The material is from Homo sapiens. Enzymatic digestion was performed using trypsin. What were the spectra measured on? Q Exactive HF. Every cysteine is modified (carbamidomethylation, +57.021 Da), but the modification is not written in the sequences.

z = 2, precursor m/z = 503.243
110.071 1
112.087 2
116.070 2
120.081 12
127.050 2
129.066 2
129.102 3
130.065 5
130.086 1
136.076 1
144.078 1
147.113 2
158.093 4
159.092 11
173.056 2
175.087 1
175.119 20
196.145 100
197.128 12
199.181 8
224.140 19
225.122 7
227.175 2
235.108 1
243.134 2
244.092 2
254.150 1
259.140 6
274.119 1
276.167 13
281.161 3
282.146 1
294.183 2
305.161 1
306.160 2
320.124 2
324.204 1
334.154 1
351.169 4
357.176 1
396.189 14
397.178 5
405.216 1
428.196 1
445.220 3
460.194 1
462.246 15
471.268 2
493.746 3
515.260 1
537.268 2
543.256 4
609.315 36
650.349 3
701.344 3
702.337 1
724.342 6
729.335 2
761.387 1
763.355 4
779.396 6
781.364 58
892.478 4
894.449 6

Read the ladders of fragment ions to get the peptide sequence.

Taking the precursor at m/z 503.243 with its charge of 2+, we get a neutral mass of 1004.471 Da.

The y-ion series, read from the C-terminus, with a start of 19.018 (water plus a proton):
y1 175.119: +156.101 = R
y2 276.167: +101.048 = T
y3 462.246: +186.079 = W
y4 609.315: +147.069 = F
y5 724.342: +115.027 = D
y6 781.364: +57.022 = G
y7 894.449: +113.085 = L/I
Spacing between the final y ion and MH+: 111.03 = an unresolved gap

With a proton (1.007) as the starting point, the b ladder from the N-terminus reads:
b? 225.122: +224.115 = an unresolved gap
b? 282.146: +57.024 = G

Sequence with mass gaps: <gap 111.03>LGDFWTR. L stands for leucine or isoleucine, which have the same mass.

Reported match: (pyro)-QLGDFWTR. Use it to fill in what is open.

(pyro)-Q accounts for the 111.03 gap (calc. 111.032).
Calculated mass 1004.472 Da; observed 1004.471 Da.

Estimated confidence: 99%
Peak annotations:
| m/z | ion |
|---|---|
| 112.087 | imm. R-NH3 |
| 120.081 | imm. F |
| 158.093 | y1-NH3 |
| 159.092 | imm. W |
| 173.056 | internal-GD |
| 175.119 | y1 |
| 197.128 | a2 |
| 225.122 | b2 |
| 254.150 | a3 |
| 259.140 | y2-NH3 |
| 276.167 | y2 |
| 282.146 | b3 |
| 305.161 | y4^2 |
| 306.160 | internal-FW-CO |
| 320.124 | internal-GDF |
| 334.154 | internal-FW |
| 445.220 | y3-NH3 |
| 462.246 | y3 |
| 609.315 | y4 |
| 724.342 | y5 |
| 763.355 | y6-H2O |
| 781.364 | y6 |
| 894.449 | y7 |